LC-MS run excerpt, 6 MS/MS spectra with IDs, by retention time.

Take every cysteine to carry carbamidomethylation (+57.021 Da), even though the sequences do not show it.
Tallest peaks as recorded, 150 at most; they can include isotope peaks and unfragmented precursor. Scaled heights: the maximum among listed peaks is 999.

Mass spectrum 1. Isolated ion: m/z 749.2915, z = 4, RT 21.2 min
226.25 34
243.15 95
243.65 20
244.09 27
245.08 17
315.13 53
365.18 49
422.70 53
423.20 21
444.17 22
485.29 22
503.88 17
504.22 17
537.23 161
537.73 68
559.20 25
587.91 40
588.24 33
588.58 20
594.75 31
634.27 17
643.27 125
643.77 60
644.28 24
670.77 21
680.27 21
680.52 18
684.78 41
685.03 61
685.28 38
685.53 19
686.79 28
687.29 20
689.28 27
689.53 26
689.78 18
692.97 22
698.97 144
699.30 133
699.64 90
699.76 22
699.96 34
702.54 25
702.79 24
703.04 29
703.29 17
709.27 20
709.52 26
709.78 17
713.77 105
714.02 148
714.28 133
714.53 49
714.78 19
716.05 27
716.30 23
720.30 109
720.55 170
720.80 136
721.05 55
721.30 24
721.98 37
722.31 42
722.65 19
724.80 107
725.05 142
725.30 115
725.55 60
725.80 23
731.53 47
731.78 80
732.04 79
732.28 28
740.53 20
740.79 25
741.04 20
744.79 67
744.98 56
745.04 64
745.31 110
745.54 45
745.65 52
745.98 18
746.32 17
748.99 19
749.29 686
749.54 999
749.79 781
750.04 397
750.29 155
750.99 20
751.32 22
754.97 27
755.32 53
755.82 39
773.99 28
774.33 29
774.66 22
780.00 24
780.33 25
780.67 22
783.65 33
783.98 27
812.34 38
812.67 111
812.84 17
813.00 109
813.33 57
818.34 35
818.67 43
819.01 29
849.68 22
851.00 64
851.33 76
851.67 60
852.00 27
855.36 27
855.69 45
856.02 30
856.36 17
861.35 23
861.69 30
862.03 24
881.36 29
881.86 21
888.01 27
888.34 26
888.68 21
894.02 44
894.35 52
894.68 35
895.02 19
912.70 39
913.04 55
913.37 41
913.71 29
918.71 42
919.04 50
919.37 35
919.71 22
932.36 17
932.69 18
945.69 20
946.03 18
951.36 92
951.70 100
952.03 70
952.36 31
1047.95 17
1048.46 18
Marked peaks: 485.29 [y(4)+], 243.15 [y(4)++], 365.18 [y(6)++], 422.70 [y(7)++], 537.23 [y(10)++], 594.75 [y(11)++], 643.27 [y(12)++], 686.79 [y(13)++], 755.32 [y(14)++], 503.88 [y(14)+++], 881.36 [y(16)++], 587.91 [y(16)+++], 1047.95 [y(19)++], 698.97 [y(19)+++], 783.65 [y(21)+++], 851.00 [y(23)+++], 894.02 [y(24)+++], 932.36 [y(25)+++], 951.36 [y(26)+++], 713.77 [y(26)++++], 731.53 [y(27)++++], 315.13 [b(4)+], 444.17 [b(5)+], 559.20 [b(6)+], 634.27 [y(12)-H2O++], 724.80 [precursor-H3PO4++++], 744.79 [precursor-H2O++++], 745.04 [precursor-NH3++++], 749.29 [precursor++++], 244.09 [int(AGD)], 243.65 [y(4)++ M+1], 423.20 [y(7)++ M+1], 504.22 [y(14)+++ M+1], 537.73 [y(10)++ M+1], 588.24 [y(16)+++ M+1], 588.58 [y(16)+++ M+2], 643.77 [y(12)++ M+1], 644.28 [y(12)++ M+2], 687.29 [y(13)++ M+1], 699.30 [y(19)+++ M+1], 699.64 [y(19)+++ M+2], 714.02 [y(26)++++ M+1], 714.28 [y(26)++++ M+2], 714.53 [y(26)++++ M+3], 725.05 [precursor-H3PO4++++ M+1], 725.30 [precursor-H3PO4++++ M+2], 725.55 [precursor-H3PO4++++ M+3], 731.78 [y(27)++++ M+1], 732.04 [y(27)++++ M+2], 732.28 [y(27)++++ M+3], 749.54 [precursor++++ M+1], 749.79 [precursor++++ M+2], 750.04 [precursor++++ M+3], 755.82 [y(14)++ M+1], 783.98 [y(21)+++ M+1], 851.33 [y(23)+++ M+1], 851.67 [y(23)+++ M+2], 852.00 [y(23)+++ M+3], 881.86 [y(16)++ M+1], 894.35 [y(24)+++ M+1], 894.68 [y(24)+++ M+2], 895.02 [y(24)+++ M+3], 932.69 [y(25)+++ M+1], 951.70 [y(26)+++ M+1], 952.03 [y(26)+++ M+2], 952.36 [y(26)+++ M+3], 1048.46 [y(19)++ M+1]
Top hit: AAGDEDSS[Phospho]SPHVHDHSPN[Deamidated]GGDDEDGRPR, fairly high, 90%
Precursor mass error: -2.6 ppm
Explained intensity: 67%

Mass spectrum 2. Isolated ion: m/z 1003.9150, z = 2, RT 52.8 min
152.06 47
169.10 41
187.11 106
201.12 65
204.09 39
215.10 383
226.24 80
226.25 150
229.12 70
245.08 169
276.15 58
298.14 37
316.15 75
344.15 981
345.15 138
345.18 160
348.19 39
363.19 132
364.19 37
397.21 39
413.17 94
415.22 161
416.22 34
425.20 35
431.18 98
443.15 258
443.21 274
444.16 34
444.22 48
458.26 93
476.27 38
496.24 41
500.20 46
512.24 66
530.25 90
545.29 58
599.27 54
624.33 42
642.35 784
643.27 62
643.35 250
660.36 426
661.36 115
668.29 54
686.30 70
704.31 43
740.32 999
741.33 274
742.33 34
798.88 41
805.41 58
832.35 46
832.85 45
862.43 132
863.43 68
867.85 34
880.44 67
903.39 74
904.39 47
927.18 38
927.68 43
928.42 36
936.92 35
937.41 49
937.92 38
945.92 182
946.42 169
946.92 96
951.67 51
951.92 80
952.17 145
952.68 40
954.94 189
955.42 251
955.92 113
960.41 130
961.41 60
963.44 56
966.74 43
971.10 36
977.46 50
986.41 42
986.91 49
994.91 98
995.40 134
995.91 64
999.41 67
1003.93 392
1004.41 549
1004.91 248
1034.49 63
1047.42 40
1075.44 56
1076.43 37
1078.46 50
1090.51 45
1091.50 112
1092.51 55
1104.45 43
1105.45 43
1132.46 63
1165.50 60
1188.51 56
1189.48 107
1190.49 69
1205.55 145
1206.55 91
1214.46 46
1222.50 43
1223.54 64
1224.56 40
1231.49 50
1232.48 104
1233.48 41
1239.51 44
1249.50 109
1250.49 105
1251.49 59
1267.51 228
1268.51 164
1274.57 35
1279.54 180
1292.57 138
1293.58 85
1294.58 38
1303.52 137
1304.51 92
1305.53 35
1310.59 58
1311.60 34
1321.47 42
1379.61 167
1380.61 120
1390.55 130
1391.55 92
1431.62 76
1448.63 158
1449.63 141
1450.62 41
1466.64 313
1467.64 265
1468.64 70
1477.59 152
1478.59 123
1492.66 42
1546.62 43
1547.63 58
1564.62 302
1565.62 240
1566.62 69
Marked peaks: 276.15 [y(2)+], 363.19 [y(3)+], 476.27 [y(4)+], 643.27 [y(5)+], 740.32 [y(6)+], 903.39 [y(7)+], 960.41 [y(8)+], 1075.44 [y(9)+], 1132.46 [y(10)+], 1189.48 [y(11)+], 1303.52 [y(12)+], 1390.55 [y(13)+], 1477.59 [y(14)+], 1564.62 [y(15)+], 832.35 [y(16)++], 215.10 [b(2)+], 344.15 [b(3)+], 443.21 [b(4)+], 530.25 [b(5)+], 704.31 [b(7)+], 1047.42 [b(11)+], 1104.45 [b(12)+], 1267.51 [b(13)+], 345.18 [y(3)-H2O+], 458.26 [y(4)-H2O+], 545.29 [y(5)-H3PO4+], 642.35 [y(6)-H3PO4+], 805.41 [y(7)-H3PO4+], 862.43 [y(8)-H3PO4+], 977.46 [y(9)-H3PO4+], 1034.49 [y(10)-H3PO4+], 1091.50 [y(11)-H3PO4+], 1205.55 [y(12)-H3PO4+], 1292.57 [y(13)-H3PO4+], 1379.61 [y(14)-H3PO4+], 1466.64 [y(15)-H3PO4+], 425.20 [b(4)-H2O+], 512.24 [b(5)-H2O+], 599.27 [b(6)-H2O+], 686.30 [b(7)-H2O+], 1249.50 [b(13)-H2O+], 187.11 [a(2)+], 316.15 [a(3)+], 415.22 [a(4)+], 1239.51 [a(13)+], 954.94 [precursor-H3PO4++], 994.91 [precursor-H2O++], 995.40 [precursor-NH3++], 201.12 [int(IS)], 229.12 [int(EV)], 245.08 [int(DE)], 431.18 [int(DEVS)], 345.15 [b(3)+ M+1], 364.19 [y(3)+ M+1], 416.22 [a(4)+ M+1], 444.22 [b(4)+ M+1], 643.35 [y(6)-H3PO4+ M+1], 741.33 [y(6)+ M+1], 742.33 [y(6)+ M+2], 832.85 [y(16)++ M+1], 863.43 [y(8)-H3PO4+ M+1], 904.39 [y(7)+ M+1], 961.41 [y(8)+ M+1], 995.91 [precursor-NH3++ M+1], 1076.43 [y(9)+ M+1], 1092.51 [y(11)-H3PO4+ M+1], 1105.45 [b(12)+ M+1], 1190.49 [y(11)+ M+1], 1206.55 [y(12)-H3PO4+ M+1], 1268.51 [b(13)+ M+1], 1293.58 [y(13)-H3PO4+ M+1], 1294.58 [y(13)-H3PO4+ M+2], 1304.51 [y(12)+ M+1], 1380.61 [y(14)-H3PO4+ M+1], 1391.55 [y(13)+ M+1], 1467.64 [y(15)-H3PO4+ M+1], 1468.64 [y(15)-H3PO4+ M+2], 1478.59 [y(14)+ M+1], 1565.62 [y(15)+ M+1], 1566.62 [y(15)+ M+2]
Top hit: VDEVSSSNGGN[Deamidated]GYPS[Phospho]ISEK, fairly high, 90%
Precursor mass error: +0.0 ppm
Explained intensity: 64%

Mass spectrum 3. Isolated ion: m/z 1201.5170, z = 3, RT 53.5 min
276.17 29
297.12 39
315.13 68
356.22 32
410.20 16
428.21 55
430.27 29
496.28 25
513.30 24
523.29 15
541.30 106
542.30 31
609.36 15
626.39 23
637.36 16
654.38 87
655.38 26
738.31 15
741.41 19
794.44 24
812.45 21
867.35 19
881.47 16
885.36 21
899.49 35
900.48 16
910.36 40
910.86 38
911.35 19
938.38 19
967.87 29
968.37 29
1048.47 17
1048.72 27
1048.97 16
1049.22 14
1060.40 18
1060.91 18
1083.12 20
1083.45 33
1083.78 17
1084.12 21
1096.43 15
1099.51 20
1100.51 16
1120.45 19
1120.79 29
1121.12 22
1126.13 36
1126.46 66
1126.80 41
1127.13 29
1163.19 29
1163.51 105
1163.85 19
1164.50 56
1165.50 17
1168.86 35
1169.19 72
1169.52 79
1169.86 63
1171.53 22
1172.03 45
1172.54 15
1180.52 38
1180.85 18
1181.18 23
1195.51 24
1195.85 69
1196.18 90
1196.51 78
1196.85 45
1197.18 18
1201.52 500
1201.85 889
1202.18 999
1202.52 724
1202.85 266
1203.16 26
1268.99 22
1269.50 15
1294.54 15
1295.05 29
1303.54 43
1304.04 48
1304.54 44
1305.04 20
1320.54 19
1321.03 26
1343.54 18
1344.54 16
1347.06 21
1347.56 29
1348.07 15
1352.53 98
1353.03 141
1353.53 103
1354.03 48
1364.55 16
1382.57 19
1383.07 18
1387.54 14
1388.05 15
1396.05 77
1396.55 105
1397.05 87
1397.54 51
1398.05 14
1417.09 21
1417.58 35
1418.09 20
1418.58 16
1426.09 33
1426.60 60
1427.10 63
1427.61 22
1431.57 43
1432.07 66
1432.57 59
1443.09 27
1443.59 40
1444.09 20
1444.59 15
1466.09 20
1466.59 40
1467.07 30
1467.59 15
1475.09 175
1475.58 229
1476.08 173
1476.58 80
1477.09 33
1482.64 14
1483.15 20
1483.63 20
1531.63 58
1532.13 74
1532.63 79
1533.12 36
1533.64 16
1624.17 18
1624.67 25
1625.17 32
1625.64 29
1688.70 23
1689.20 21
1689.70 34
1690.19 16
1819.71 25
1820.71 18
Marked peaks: 276.17 [y(2)+], 738.31 [y(6)+], 867.35 [y(7)+], 938.38 [y(8)+], 1163.51 [y(10)+], 1819.71 [y(16)+], 910.36 [y(16)++], 967.87 [y(17)++], 1060.40 [y(19)++], 1352.53 [y(25)++], 1396.05 [y(26)++], 1431.57 [y(27)++], 1475.09 [y(28)++], 1531.63 [y(29)++], 1624.17 [y(31)++], 1083.12 [y(31)+++], 1688.70 [y(32)++], 1126.13 [y(32)+++], 356.22 [b(3)+], 541.30 [b(5)+], 654.38 [b(6)+], 741.41 [b(7)+], 812.45 [b(8)+], 899.49 [b(9)+], 1099.51 [y(10)-CH4SO+], 1353.53 [y(12)-CH4SO+], 1303.54 [y(25)-H3PO4++], 1343.54 [y(25)-H2O++], 1347.06 [y(26)-H3PO4++], 1382.57 [y(27)-H3PO4++], 1426.09 [y(28)-H3PO4++], 1443.09 [y(28)-CH4SO++], 1466.09 [y(28)-H2O++], 1482.64 [y(29)-H3PO4++], 523.29 [b(5)-H2O+], 637.36 [b(6)-NH3+], 794.44 [b(8)-H2O+], 881.47 [b(9)-H2O+], 1171.53 [b(24)-H3PO4++], 513.30 [a(5)+], 626.39 [a(6)+], 1168.86 [precursor-H3PO4+++], 1195.51 [precursor-H2O+++], 1195.85 [precursor-NH3+++], 1201.52 [precursor+++], 297.12 [int(EGQ-H2O)], 315.13 [int(EGQ)], 428.21 [int(IEGQ)], 542.30 [b(5)+ M+1], 655.38 [b(6)+ M+1], 900.48 [b(9)+ M+1], 910.86 [y(16)++ M+1], 911.35 [y(16)++ M+2], 968.37 [y(17)++ M+1], 1060.91 [y(19)++ M+1], 1083.45 [y(31)+++ M+1], 1083.78 [y(31)+++ M+2], 1084.12 [y(31)+++ M+3], 1100.51 [y(10)-CH4SO+ M+1], 1126.46 [y(32)+++ M+1], 1126.80 [y(32)+++ M+2], 1127.13 [y(32)+++ M+3], 1164.50 [y(10)+ M+1], 1165.50 [y(10)+ M+2], 1169.19 [precursor-H3PO4+++ M+1], 1169.52 [precursor-H3PO4+++ M+2], 1169.86 [precursor-H3PO4+++ M+3], 1172.03 [b(24)-H3PO4++ M+1], 1172.54 [b(24)-H3PO4++ M+2], 1196.18 [precursor-NH3+++ M+1], 1196.51 [precursor-NH3+++ M+2], 1196.85 [precursor-NH3+++ M+3], 1201.85 [precursor+++ M+1], 1202.18 [precursor+++ M+2], 1202.52 [precursor+++ M+3], 1304.04 [y(25)-H3PO4++ M+1], 1304.54 [y(25)-H3PO4++ M+2], 1305.04 [y(25)-H3PO4++ M+3], 1347.56 [y(26)-H3PO4++ M+1], 1348.07 [y(26)-H3PO4++ M+2], 1353.03 [y(25)++ M+1], 1383.07 [y(27)-H3PO4++ M+1], 1396.55 [y(26)++ M+1], 1397.05 [y(26)++ M+2], 1397.54 [y(26)++ M+3], 1426.60 [y(28)-H3PO4++ M+1], 1427.10 [y(28)-H3PO4++ M+2], 1427.61 [y(28)-H3PO4++ M+3], 1432.07 [y(27)++ M+1], 1432.57 [y(27)++ M+2], 1443.59 [y(28)-CH4SO++ M+1], 1444.09 [y(28)-CH4SO++ M+2], 1444.59 [y(28)-CH4SO++ M+3], 1466.59 [y(28)-H2O++ M+1], 1475.58 [y(28)++ M+1], 1476.08 [y(28)++ M+2], 1476.58 [y(28)++ M+3], 1483.15 [y(29)-H3PO4++ M+1], 1532.13 [y(29)++ M+1], 1532.63 [y(29)++ M+2], 1533.12 [y(29)++ M+3], 1624.67 [y(31)++ M+1], 1625.17 [y(31)++ M+2], 1689.20 [y(32)++ M+1], 1689.70 [y(32)++ M+2], 1820.71 [y(16)+ M+1]
Top hit: LIEGQISASPASEEAGQN[Deamidated]GHHAS[Phospho]SPQAEEM[Oxidation]GETR, fairly high, 90%
Precursor mass error: +0.8 ppm
Explained intensity: 87%

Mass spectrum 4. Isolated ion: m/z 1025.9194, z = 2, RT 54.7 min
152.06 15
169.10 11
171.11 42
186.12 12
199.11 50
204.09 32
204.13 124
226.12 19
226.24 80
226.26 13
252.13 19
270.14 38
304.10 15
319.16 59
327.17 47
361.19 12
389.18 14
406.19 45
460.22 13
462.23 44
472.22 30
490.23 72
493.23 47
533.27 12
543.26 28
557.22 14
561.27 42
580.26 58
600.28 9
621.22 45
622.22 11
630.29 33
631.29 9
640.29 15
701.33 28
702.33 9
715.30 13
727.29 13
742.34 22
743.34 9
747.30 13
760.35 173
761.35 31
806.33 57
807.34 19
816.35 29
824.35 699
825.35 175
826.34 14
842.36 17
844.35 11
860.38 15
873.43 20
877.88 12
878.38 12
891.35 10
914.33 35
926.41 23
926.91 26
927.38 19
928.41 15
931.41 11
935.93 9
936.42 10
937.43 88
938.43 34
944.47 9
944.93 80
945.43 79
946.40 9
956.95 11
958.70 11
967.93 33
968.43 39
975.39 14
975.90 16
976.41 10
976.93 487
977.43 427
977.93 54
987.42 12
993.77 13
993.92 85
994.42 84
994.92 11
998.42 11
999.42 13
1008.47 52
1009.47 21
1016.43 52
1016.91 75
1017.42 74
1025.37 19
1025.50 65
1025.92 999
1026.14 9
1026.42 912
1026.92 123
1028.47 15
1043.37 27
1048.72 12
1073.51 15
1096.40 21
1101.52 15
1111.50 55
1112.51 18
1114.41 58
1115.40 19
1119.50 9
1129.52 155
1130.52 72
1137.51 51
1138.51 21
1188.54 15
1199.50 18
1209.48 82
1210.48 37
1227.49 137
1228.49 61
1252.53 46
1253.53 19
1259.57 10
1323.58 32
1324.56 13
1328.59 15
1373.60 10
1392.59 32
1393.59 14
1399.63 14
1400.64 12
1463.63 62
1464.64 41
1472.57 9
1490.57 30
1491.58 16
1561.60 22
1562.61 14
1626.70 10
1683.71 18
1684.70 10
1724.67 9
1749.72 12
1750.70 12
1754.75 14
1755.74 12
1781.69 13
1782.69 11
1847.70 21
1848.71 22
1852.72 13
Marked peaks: 204.13 [y(2)+], 319.16 [y(3)+], 406.19 [y(4)+], 493.23 [y(5)+], 580.26 [y(6)+], 727.29 [y(7)+], 824.35 [y(8)+], 937.43 [y(9)+], 1008.47 [y(10)+], 1137.51 [y(11)+], 1252.53 [y(12)+], 1323.58 [y(13)+], 1490.57 [y(14)+], 1561.60 [y(15)+], 1724.67 [y(16)+], 1781.69 [y(17)+], 891.35 [y(17)++], 1852.72 [y(18)+], 975.39 [y(19)++], 199.11 [b(2)+], 270.14 [b(3)+], 327.17 [b(4)+], 490.23 [b(5)+], 561.27 [b(6)+], 914.33 [b(9)+], 1043.37 [b(10)+], 1114.41 [b(11)+], 1227.49 [b(12)+], 1847.70 [b(18)+], 186.12 [y(2)-H2O+], 760.35 [y(8)-CH4SO+], 806.33 [y(8)-H2O+], 873.43 [y(9)-CH4SO+], 944.47 [y(10)-CH4SO+], 1073.51 [y(11)-CH4SO+], 1119.50 [y(11)-H2O+], 1188.54 [y(12)-CH4SO+], 1392.59 [y(14)-H3PO4+], 1472.57 [y(14)-H2O+], 1463.63 [y(15)-H3PO4+], 1626.70 [y(16)-H3PO4+], 1683.71 [y(17)-H3PO4+], 842.36 [y(17)-H3PO4++], 1754.75 [y(18)-H3PO4+], 877.88 [y(18)-H3PO4++], 926.41 [y(19)-H3PO4++], 252.13 [b(3)-H2O+], 472.22 [b(5)-H2O+], 543.26 [b(6)-H2O+], 630.29 [b(7)-H3PO4+], 701.33 [b(8)-H3PO4+], 816.35 [b(9)-H3PO4+], 1016.43 [b(11)-H3PO4+], 1096.40 [b(11)-H2O+], 1129.52 [b(12)-H3PO4+], 1209.48 [b(12)-H2O+], 1373.60 [b(14)-H3PO4+], 1749.72 [b(18)-H3PO4+], 171.11 [a(2)+], 462.23 [a(5)+], 533.27 [a(6)+], 1199.50 [a(12)+], 976.93 [precursor-H3PO4++], 993.92 [precursor-CH4SO++], 1016.91 [precursor-H2O++], 1025.92 [precursor++], 169.10 [int(PA)], 226.12 [int(PAG)], 389.18 [int(PAGY)], 460.22 [int(PAGYA)], 621.22 [int(PM[Oxidation]SSSN[Deamidated])], 622.22 [int(PM[Oxidation]SSSN[Deamidated]) M+1], 631.29 [b(7)-H3PO4+ M+1], 702.33 [b(8)-H3PO4+ M+1], 761.35 [y(8)-CH4SO+ M+1], 807.34 [y(8)-H2O+ M+1], 825.35 [y(8)+ M+1], 878.38 [y(18)-H3PO4++ M+1], 926.91 [y(19)-H3PO4++ M+1], 938.43 [y(9)+ M+1], 975.90 [y(19)++ M+1], 977.43 [precursor-H3PO4++ M+1], 977.93 [precursor-H3PO4++ M+2], 994.42 [precursor-CH4SO++ M+1], 994.92 [precursor-CH4SO++ M+2], 1009.47 [y(10)+ M+1], 1017.42 [precursor-H2O++ M+1], 1026.42 [precursor++ M+1], 1026.92 [precursor++ M+2], 1115.40 [b(11)+ M+1], 1130.52 [b(12)-H3PO4+ M+1], 1138.51 [y(11)+ M+1], 1210.48 [b(12)-H2O+ M+1], 1228.49 [b(12)+ M+1], 1393.59 [y(14)-H3PO4+ M+1], 1464.64 [y(15)-H3PO4+ M+1], 1491.58 [y(14)+ M+1], 1562.61 [y(15)+ M+1], 1684.70 [y(17)-H3PO4+ M+1], 1755.74 [y(18)-H3PO4+ M+1], 1782.69 [y(17)+ M+1], 1848.71 [b(18)+ M+1]
Top hit: TPAGYAS[Phospho]ADEALPM[Oxidation]SSSN[Deamidated]GK, fairly high, 90%
Precursor mass error: +0.2 ppm
Explained intensity: 88%

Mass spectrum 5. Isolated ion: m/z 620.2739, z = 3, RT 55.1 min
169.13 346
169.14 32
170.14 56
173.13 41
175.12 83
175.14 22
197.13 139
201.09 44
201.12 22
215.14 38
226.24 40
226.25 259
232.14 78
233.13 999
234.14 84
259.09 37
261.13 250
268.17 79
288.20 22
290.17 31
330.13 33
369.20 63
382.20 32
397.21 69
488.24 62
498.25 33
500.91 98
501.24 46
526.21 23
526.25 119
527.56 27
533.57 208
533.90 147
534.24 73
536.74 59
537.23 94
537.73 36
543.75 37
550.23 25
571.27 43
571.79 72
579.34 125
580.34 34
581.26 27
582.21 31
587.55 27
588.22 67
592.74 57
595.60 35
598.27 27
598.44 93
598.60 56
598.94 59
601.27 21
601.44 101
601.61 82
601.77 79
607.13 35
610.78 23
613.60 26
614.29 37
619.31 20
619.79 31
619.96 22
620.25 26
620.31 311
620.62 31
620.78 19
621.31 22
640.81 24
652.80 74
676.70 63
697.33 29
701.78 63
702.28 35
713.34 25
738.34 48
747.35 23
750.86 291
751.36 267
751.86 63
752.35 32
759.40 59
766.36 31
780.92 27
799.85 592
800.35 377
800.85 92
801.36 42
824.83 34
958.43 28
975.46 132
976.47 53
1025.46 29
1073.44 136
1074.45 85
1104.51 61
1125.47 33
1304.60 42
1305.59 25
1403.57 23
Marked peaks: 175.12 [y(1)+], 232.14 [y(2)+], 369.20 [y(3)+], 579.34 [y(5)+], 290.17 [y(5)++], 1073.44 [y(9)+], 537.23 [y(9)++], 701.78 [y(12)++], 799.85 [y(14)++], 533.57 [y(14)+++], 261.13 [b(2)+], 382.20 [y(7)-H3PO4++], 975.46 [y(9)-H3PO4+], 488.24 [y(9)-H3PO4++], 1104.51 [y(10)-H3PO4+], 592.74 [y(10)-H2O++], 1304.60 [y(12)-H3PO4+], 652.80 [y(12)-H3PO4++], 750.86 [y(14)-H3PO4++], 197.13 [b(2)-CH4SO+], 233.13 [a(2)+], 598.94 [precursor-CH4SO+++], 201.09 [int(AE)], 259.09 [int(EE)], 268.17 [int(PVA)], 330.13 [int(AEE)], 397.21 [int(PVAE)], 526.25 [int(PVAEE)], 234.14 [a(2)+ M+1], 533.90 [y(14)+++ M+1], 534.24 [y(14)+++ M+2], 537.73 [y(9)++ M+1], 580.34 [y(5)+ M+1], 702.28 [y(12)++ M+1], 751.36 [y(14)-H3PO4++ M+1], 751.86 [y(14)-H3PO4++ M+2], 800.35 [y(14)++ M+1], 800.85 [y(14)++ M+2], 801.36 [y(14)++ M+3], 1074.45 [y(9)+ M+1], 1305.59 [y(12)-H3PO4+ M+1]
Top hit: M[Oxidation]IPVAEEPDDS[Phospho]PIHGR, high, 99%
Precursor mass error: +1.6 ppm
Explained intensity: 63%
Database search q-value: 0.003
Peptide ends: one end was not made by the enzyme

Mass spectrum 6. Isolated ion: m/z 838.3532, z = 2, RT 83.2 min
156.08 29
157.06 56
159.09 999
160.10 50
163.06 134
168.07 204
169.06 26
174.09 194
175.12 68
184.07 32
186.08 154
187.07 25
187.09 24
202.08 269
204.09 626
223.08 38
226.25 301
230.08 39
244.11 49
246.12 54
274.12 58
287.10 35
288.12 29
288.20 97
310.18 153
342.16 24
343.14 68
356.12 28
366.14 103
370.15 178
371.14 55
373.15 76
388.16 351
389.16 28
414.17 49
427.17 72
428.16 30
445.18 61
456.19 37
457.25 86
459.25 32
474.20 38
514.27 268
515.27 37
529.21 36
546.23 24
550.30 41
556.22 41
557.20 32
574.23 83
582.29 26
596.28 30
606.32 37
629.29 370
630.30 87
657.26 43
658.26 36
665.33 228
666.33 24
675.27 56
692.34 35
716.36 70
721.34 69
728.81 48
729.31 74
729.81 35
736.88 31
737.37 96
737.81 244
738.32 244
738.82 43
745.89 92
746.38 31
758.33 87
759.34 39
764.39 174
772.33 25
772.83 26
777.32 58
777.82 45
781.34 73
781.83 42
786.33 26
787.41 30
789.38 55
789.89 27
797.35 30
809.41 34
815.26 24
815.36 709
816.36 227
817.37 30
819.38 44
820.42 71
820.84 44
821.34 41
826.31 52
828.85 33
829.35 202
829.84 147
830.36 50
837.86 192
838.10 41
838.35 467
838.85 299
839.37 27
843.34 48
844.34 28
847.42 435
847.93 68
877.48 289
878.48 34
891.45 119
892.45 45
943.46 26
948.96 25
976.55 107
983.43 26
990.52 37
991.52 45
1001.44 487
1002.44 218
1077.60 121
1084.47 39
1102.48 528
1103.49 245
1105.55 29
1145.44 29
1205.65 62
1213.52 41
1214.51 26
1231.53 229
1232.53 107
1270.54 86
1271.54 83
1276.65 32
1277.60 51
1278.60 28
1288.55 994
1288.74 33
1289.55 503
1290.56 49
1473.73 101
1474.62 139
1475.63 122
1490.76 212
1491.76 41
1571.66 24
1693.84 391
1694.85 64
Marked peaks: 310.18 [y(2)+], 457.25 [y(3)+], 514.27 [y(4)+], 629.29 [y(5)+], 758.33 [y(6)+], 815.36 [y(7)+], 1001.44 [y(8)+], 1102.48 [y(9)+], 1231.53 [y(10)+], 1288.55 [y(11)+], 1474.62 [y(12)+], 737.81 [y(12)++], 781.34 [y(13)++], 202.08 [b(2)+], 388.16 [b(3)+], 445.18 [b(4)+], 574.23 [b(5)+], 675.27 [b(6)+], 797.35 [y(7)-H2O+], 983.43 [y(8)-H2O+], 1084.47 [y(9)-H2O+], 1213.52 [y(10)-H2O+], 1270.54 [y(11)-H2O+], 728.81 [y(12)-H2O++], 729.31 [y(12)-NH3++], 772.33 [y(13)-H2O++], 184.07 [b(2)-H2O+], 370.15 [b(3)-H2O+], 371.14 [b(3)-NH3+], 427.17 [b(4)-H2O+], 428.16 [b(4)-NH3+], 556.22 [b(5)-H2O+], 557.20 [b(5)-NH3+], 657.26 [b(6)-H2O+], 843.34 [b(7)-H2O+], 174.09 [a(2)+], 546.23 [a(5)+], 829.35 [precursor-H2O++], 829.84 [precursor-NH3++], 838.35 [precursor++], 169.06 [int(GE-H2O)], 187.07 [int(GE)], 244.11 [int(WG)], 246.12 [int(SW-CO)], 274.12 [int(SW)], 288.12 [int(GET)], 373.15 [int(WGE)], 474.20 [int(WGET)], 159.09 [W immonium], 160.10 [W immonium M+1], 389.16 [b(3)+ M+1], 515.27 [y(4)+ M+1], 630.30 [y(5)+ M+1], 729.81 [y(12)-NH3++ M+1], 738.32 [y(12)++ M+1], 738.82 [y(12)++ M+2], 759.34 [y(6)+ M+1], 772.83 [y(13)-H2O++ M+1], 781.83 [y(13)++ M+1], 816.36 [y(7)+ M+1], 817.37 [y(7)+ M+2], 838.85 [precursor++ M+1], 1002.44 [y(8)+ M+1], 1103.49 [y(9)+ M+1], 1214.51 [y(10)-H2O+ M+1], 1232.53 [y(10)+ M+1], 1271.54 [y(11)-H2O+ M+1], 1289.55 [y(11)+ M+1], 1290.56 [y(11)+ M+2], 1475.63 [y(12)+ M+1]
Top hit: NSWGETWGEN[Deamidated]GFYK, high, 99%
Precursor mass error: -1.9 ppm
Explained intensity: 63%
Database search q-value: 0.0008

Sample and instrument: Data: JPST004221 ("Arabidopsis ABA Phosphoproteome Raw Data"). The sample derives from Arabidopsis thaliana. Experimental condition: strain: Col-0; genotype: wild type; material: root; treatment: abscisic acid (ABA); dose: 50 µM; time: 0 min; extract: phosphopeptide enrichment (HAMMOC). The digestion used trypsin. Spectra from Q Exactive, fragmentation method HCD.